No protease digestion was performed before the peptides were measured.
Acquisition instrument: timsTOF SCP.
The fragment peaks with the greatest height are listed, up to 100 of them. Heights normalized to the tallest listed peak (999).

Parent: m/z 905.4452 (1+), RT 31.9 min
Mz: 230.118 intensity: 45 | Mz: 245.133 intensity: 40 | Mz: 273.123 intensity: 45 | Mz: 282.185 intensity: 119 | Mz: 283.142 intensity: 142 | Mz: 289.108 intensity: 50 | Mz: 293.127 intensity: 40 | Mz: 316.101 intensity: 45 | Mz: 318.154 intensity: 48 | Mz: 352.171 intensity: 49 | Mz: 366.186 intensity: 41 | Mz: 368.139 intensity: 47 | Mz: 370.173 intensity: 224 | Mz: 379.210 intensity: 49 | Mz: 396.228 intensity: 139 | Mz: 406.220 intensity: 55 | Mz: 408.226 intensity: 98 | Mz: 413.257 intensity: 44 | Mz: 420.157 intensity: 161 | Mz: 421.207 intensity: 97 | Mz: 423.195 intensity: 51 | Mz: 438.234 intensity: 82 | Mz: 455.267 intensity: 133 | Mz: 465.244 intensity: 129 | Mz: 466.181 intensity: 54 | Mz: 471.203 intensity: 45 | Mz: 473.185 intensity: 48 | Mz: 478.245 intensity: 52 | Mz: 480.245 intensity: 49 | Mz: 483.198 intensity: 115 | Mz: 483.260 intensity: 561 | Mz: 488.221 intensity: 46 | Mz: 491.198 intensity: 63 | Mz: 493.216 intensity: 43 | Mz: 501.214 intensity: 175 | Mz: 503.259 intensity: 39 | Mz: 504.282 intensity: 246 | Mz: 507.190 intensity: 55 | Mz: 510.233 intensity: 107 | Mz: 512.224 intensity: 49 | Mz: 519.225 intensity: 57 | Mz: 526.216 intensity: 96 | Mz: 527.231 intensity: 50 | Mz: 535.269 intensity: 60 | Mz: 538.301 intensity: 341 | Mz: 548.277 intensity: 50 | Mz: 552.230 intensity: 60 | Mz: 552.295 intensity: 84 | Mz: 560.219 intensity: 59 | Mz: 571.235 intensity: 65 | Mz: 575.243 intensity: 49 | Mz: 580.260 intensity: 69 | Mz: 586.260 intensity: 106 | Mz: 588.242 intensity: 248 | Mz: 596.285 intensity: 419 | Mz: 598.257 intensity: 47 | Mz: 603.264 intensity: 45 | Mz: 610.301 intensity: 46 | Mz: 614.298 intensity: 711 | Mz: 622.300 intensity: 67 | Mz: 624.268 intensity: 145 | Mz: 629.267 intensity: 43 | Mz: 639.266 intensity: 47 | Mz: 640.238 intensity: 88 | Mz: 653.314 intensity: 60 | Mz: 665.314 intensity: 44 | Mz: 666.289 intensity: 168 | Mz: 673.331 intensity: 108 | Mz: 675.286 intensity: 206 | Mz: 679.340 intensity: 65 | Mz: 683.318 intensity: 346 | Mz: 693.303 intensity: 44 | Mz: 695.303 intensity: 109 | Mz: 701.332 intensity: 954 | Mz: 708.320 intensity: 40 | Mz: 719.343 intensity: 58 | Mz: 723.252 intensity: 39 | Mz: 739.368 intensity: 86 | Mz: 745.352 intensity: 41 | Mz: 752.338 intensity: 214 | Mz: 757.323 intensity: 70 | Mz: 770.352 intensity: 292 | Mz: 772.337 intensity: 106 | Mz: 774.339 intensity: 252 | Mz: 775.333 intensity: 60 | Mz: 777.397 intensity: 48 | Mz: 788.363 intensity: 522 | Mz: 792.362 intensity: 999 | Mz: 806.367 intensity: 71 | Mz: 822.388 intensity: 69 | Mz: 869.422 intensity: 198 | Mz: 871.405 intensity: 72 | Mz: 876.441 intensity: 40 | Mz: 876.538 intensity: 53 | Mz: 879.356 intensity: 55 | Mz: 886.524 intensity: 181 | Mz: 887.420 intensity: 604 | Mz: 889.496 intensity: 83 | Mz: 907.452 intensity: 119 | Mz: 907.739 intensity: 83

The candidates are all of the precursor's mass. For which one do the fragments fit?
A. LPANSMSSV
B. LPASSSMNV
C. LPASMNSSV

Answer: A
Number of matched b and y ions: 11 for A, 5 for B and 7 for C.

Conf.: 99%
Assigned peaks: 273.123 internal ANS, 282.185 b3, 283.142 internal PAN, 370.173 internal PANS, 379.210 b4-NH3, 396.228 b4, 420.157 internal NSMS, 423.195 y4, 455.267 a5, 465.244 b5-H2O, 483.260 b5, 501.214 internal PANSM, 510.233 y5, 588.242 internal PANSMS, 596.285 b6-H2O, 614.298 b6, 624.268 y6, 673.331 a7, 683.318 b7-H2O, 695.303 y7, 701.332 b7, 770.352 b8-H2O, 774.339 y8-H2O, 775.333 y8-NH3, 788.363 b8, 792.362 y8, 887.420 precursor-H2O